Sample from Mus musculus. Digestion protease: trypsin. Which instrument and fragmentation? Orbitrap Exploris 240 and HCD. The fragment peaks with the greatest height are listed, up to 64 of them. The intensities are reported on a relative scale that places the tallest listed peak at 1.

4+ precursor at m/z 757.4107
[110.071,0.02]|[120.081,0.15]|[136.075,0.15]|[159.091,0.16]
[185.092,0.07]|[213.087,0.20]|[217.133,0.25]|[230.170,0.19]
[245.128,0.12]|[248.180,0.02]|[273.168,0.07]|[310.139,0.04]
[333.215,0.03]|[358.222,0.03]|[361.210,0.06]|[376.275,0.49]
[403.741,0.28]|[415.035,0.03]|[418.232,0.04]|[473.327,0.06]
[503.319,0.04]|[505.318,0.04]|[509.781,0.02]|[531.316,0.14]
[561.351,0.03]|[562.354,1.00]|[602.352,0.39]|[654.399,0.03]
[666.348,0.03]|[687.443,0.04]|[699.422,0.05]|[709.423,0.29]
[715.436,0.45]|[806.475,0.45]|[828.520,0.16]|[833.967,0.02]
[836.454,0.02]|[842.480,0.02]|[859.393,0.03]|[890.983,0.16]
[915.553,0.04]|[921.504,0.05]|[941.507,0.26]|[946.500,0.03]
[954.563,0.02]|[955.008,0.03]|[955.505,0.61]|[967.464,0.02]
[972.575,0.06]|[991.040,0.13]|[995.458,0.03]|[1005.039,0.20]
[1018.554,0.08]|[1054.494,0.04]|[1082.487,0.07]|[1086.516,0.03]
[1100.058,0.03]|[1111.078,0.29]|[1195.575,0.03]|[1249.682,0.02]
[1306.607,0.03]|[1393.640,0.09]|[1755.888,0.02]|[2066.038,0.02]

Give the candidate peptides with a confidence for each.
(tmt)-MGLALISGYNLFRDEVPDPFWK(tmt)
Match confidence: 99%
Next best: none

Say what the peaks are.
- 562.354: y2+
- 955.505: b15++
- 376.275: y1+
- 715.436: b5+
- 806.475: y4+
- 602.352: b4+
- 709.423: y3+
- 1111.078: b18++
- 403.741: y4++
- 217.133: int. PF-CO
- 213.087: int. PD
- 1005.039: b16++
- 230.170: cleaved tag
- 159.091: imm(W)
- 828.520: b6+
- 890.983: b14++
- 136.075: imm(Y)
- 120.081: imm(F)
- 531.316: b3+
- 245.128: int. PF
- 1018.554: y6+
- 273.168: y2-NH3++
- 185.092: int. PD-CO
- 361.210: b1+
- 972.575: b8+
- 921.504: y5+
- 687.443: a5+
- 915.553: b7+
- 503.319: a3+
- 310.139: int. PDP
- 418.232: b2+
- 1100.058: y16++
- 946.500: y13++
- 333.215: a1+
- 1249.682: b10+
- 509.781: y6++
- 954.563: b8-H2O+

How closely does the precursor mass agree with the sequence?
The error is -0.1 ppm relative to the theoretical m/z of 757.4108.